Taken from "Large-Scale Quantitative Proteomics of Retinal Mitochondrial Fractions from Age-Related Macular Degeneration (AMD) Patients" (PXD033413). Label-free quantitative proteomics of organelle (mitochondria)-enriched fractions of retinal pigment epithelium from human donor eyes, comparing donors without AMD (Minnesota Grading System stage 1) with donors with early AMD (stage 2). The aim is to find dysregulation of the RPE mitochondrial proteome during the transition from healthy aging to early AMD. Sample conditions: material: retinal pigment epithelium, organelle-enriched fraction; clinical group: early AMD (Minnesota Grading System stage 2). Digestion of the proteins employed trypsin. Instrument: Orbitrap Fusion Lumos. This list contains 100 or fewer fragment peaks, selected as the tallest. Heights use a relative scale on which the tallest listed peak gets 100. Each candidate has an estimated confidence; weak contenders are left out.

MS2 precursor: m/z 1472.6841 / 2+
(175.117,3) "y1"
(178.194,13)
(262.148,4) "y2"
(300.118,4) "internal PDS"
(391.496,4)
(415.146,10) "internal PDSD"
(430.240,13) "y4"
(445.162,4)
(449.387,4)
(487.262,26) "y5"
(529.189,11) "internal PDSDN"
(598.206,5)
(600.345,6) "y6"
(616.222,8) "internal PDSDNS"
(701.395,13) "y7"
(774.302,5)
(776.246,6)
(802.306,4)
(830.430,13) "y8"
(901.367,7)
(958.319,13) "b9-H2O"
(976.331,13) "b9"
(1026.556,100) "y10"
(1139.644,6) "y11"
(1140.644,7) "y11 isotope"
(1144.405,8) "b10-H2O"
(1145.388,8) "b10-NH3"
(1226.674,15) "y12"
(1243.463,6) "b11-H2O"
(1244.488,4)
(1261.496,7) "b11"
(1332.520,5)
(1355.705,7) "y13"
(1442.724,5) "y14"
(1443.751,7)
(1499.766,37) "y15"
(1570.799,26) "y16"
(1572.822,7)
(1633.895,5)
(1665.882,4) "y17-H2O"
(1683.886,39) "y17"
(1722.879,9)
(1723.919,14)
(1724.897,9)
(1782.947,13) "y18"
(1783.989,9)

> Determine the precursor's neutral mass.
By the relation M = (m/z − 1.00728) × 2, M is 2943.354 Da.

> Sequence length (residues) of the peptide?
It has 28 residues.

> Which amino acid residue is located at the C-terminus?
Arginine, i.e. R.

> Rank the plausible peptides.
(ac)-ASC(cam)PDSDNSWVLAGSESLPVETLGPASR
Match probability: 99%
Other candidates: nothing close

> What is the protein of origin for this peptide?
Pre-B-cell leukemia transcription factor-interacting protein 1 (PBXIP1, Q96AQ6), residues 2 to 29.

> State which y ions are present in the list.
y1, y2, y4, y5, y6, y7, y8, y10, y11, y12, y13, y14, y15, y16, y17 and y18.

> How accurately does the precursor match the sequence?
The calculated m/z comes out at 1472.6851, for an error of -0.7 ppm.

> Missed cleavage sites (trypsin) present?
No site was missed.